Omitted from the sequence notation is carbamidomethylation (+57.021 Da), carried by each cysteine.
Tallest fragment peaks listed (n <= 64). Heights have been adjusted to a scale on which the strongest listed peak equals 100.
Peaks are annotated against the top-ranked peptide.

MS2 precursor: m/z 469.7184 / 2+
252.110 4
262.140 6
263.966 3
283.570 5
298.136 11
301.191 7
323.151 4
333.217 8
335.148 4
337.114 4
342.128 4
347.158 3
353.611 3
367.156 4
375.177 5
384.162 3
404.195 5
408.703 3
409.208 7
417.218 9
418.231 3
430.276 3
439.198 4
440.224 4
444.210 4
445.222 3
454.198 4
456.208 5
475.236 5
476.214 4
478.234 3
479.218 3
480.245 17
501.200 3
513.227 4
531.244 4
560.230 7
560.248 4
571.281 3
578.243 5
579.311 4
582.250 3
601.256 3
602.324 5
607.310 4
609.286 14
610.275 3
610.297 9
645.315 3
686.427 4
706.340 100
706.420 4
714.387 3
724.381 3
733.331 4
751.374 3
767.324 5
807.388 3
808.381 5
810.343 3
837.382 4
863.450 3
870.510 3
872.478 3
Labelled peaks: 262.140: y2 +DK | 409.208: y3 +F | 480.245: y4 +A | 609.286: y5 +E | 706.340: y6 +P | 807.388: y7 +T | 404.195: y7^2
Top candidate: MTPEAFDK
Assignment confidence: 99%
Elemental formula: C41H63N9O14S | Explained intensity: 39% | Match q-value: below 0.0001 | Protein match: Conserved hypothetical cytosolic protein (CCNA_01045, A0A0H3C5C5) | Location: 1-8 | Species: Caulobacter vibrioides | Neutral mass: 937.422 Da | Order not shown by the fragments: D7-K8

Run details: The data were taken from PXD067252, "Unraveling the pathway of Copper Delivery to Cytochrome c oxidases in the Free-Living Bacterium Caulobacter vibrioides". The sample was sourced from Caulobacter vibrioides NA1000. Digestion protease: trypsin. Analysis was carried out on timsTOF Pro.